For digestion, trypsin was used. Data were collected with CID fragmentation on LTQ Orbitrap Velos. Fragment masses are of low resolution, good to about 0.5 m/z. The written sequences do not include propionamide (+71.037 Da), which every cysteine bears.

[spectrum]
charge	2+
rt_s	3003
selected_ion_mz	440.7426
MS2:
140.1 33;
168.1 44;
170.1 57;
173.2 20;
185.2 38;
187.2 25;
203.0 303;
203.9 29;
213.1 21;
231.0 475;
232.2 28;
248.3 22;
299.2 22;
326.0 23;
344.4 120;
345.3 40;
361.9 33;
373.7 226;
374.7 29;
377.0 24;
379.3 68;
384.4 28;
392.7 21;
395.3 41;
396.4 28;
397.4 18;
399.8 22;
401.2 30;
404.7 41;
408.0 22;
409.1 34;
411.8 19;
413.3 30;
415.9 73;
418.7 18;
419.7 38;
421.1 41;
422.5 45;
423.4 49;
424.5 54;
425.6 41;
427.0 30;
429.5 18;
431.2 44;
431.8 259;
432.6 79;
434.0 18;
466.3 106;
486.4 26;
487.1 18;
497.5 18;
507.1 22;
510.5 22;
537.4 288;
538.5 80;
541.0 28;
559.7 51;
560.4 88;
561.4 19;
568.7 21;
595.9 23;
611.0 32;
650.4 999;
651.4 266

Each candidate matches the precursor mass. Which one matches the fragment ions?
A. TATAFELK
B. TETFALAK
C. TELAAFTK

Option C, TELAAFTK. In terms of matched b and y ions, the counts are 2 for A, 3 for B and 9 for C.

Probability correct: 98%
Annotation: y(2) = 248.3 | y(3) = 395.3 | y(4) = 466.3 | y(5) = 537.4 | y(6) = 650.4 | b(2) = 231.0 | b(3) = 344.4 | b(5) = 486.4 | b(2)-H2O = 213.1 | a(2) = 203.0 | p-H2O^2+ = 431.8 | y(5) isotope = 538.5 | y(6) isotope = 651.4